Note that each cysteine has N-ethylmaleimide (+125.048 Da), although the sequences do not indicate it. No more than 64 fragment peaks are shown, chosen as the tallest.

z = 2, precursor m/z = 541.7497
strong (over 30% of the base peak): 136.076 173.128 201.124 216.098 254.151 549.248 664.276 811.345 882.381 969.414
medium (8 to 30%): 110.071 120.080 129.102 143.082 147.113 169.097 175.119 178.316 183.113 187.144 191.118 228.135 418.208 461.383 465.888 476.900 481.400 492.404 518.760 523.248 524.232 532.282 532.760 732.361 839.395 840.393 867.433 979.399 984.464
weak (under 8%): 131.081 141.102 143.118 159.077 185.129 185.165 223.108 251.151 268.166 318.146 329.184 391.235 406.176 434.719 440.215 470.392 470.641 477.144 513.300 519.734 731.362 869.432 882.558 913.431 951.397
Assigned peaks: 175.119 y1, 418.208 y3, 549.248 y4, 664.276 y5, 811.345 y6, 406.176 y6^2, 882.381 y7, 969.414 y8, 201.124 b2, 951.397 y8-H2O, 183.113 b2-H2O, 254.151 b3-H2O, 173.128 a2, 131.081 int(SA-CO), 159.077 int(SA), 120.080 F immonium
Candidate: LSAFDMQDR [near certain, 99%]
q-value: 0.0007 | Residues whose order the peaks leave open: Q7-D8

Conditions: Species listed for the study: Yarrowia lipolytica and Rhodotorula toruloides. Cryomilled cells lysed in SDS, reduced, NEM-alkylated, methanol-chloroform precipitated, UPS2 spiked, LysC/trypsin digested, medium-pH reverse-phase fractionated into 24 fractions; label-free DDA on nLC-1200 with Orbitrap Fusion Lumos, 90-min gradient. The sample: strain: IFO0880; material: cells; method: label-free data-dependent acquisition, Orbitrap Fusion Lumos. Proteins were cut into peptides with trypsin. Ion dissociation was performed by HCD.